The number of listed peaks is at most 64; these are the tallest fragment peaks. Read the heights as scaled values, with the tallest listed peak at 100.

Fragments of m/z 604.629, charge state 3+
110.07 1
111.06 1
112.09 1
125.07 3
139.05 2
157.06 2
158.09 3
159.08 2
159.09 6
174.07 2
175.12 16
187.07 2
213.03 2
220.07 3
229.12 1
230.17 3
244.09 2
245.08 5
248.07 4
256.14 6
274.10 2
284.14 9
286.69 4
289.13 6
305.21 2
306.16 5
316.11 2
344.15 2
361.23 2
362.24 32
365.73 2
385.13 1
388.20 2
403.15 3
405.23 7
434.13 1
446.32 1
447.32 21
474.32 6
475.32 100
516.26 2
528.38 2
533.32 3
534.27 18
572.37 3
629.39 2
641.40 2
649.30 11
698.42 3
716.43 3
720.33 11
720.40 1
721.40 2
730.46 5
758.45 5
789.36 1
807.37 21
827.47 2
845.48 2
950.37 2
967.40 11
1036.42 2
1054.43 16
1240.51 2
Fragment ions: 175.12 y_1+, 306.16 y_2+, 405.23 y_3+, 534.27 y_4+, 649.30 y_5+, 720.33 y_6+, 807.37 y_7+, 967.40 y_8+, 1054.43 y_9+, 1240.51 y_10+, 362.24 b_1+, 475.32 b_2+, 572.37 b_3+, 758.45 b_4+, 845.48 b_5+, 158.09 y_1-NH3+, 289.13 y_2-NH3+, 388.20 y_3-NH3+, 516.26 y_4-H2O+, 789.36 y_7-H2O+, 950.37 y_8-NH3+, 1036.42 y_9-H2O+, 827.47 b_5-H2O+, 447.32 a_2+, 730.46 a_4+, 159.08 int. SA, 187.07 int. AD, 220.07 int. SC(cam)-CO, 229.12 int. EV, 245.08 int. DE, 248.07 int. SC(cam), 256.14 int. PW-CO, 274.10 int. SAD, 284.14 int. PW, 316.11 int. ADE, 344.15 int. DEV, 403.15 int. SADE, 434.13 int. C(cam)SAD, 112.09 immonium R-NH3, 159.09 immonium W, 305.21 whole tag
Sequence: (tmtpro)-GLPWSC(cam)SADEVMR
P(correct): 99%
PTMs: a TMTpro tag on the N-terminus and carbamidomethylation on C6
Formula: C71[13C]7H123N19[15N]2O24S2
Monoisotopic mass: 1810.8667 Da
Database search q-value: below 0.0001
Protein match: Heterogeneous nuclear ribonucleoprotein H2 (HNRNPH2, P55795)
Protein positions: 17-29
Protein's organism: Homo sapiens
Order not shown by the fragments: none

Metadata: The sample was prepared from Homo sapiens. Digestion was done with trypsin. MS/MS on Orbitrap Exploris 480, fragmentation by HCD.